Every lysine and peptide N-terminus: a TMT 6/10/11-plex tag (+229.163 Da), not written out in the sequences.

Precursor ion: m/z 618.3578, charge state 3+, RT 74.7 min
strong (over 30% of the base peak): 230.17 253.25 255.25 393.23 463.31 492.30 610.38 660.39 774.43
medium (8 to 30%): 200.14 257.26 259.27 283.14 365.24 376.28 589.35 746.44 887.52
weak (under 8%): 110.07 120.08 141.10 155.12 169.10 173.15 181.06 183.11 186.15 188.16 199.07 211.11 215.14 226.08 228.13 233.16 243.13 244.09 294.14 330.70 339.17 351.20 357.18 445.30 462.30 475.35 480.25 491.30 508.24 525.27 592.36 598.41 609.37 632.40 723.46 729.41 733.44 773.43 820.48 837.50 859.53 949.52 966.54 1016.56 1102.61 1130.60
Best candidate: YVPANLENIFSK
Reliability: very high, 99%
Lower-ranked matches: none in contention
Theoretical neutral mass: 1852.0500 Da
Mass error: +0.8 ppm
Explained intensity: 79%
Cleavages seen: 11 of 11
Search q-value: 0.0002
Taxon: Pisum sativum
Precursor neutral mass: 1852.052 Da
Order not fixed by the main ion series: none
Peak assignments:
120.08	imm F
141.10	PA-CO internal
169.10	PA internal
200.14	NL-CO internal
215.14	LE-CO internal
226.08	EN-H2O internal
228.13	NL internal
230.17	whole tag
243.13	LE internal
244.09	EN internal
283.14	PAN internal
339.17	NLE-H2O internal
357.18	NLE internal
365.24	a1+
376.28	y1+
393.23	b1+
445.30	y2-H2O+
463.31	y2+
492.30	b2+
525.27	PANLE internal
589.35	b3+
592.36	y3-H2O+
610.38	y3+
632.40	a4+
660.39	b4+
723.46	y4+
746.44	a5+
774.43	b5+
820.48	y5-NH3+
837.50	y5+
859.53	a6+
887.52	b6+
949.52	y6-NH3+
966.54	y6+
1016.56	b7+
1102.61	a8+
1130.60	b8+

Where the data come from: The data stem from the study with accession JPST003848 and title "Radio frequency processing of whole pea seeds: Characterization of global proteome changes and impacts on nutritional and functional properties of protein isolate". The material is from Lathyrus oleraceus subsp. oleraceus. The sample: material: seed protein isolate. Proteins were digested with trypsin. The instrument used was Q Exactive.